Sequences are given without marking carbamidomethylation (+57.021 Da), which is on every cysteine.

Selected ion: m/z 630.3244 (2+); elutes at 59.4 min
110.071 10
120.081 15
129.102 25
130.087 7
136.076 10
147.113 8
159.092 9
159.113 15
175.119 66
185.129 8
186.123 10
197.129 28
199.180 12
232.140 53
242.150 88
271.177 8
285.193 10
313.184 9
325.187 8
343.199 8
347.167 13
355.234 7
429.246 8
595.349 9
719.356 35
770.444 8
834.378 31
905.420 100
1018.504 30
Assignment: GALIADCLVDGR, almost certain
Molecular formula: C52H90N16O18S
Theoretical neutral mass: 1258.6340 Da
Explained intensity: 67%
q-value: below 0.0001
Observed mass: 1258.634 Da
Order taken from the database: G1-L3, C7-V9
Interpreted peaks: 175.119 [y1]; 185.129 [int. AL]; 232.140 [y2]; 242.150 [b3]; 347.167 [y3]; 355.234 [b4]; 719.356 [y6]; 834.378 [y7]; 905.420 [y8]; 1018.504 [y9]

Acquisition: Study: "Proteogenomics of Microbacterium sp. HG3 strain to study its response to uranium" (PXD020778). Organism of origin: Microbacterium sp. Experimental condition: strain: HG3. The protease here was trypsin. MS used: Q Exactive HF.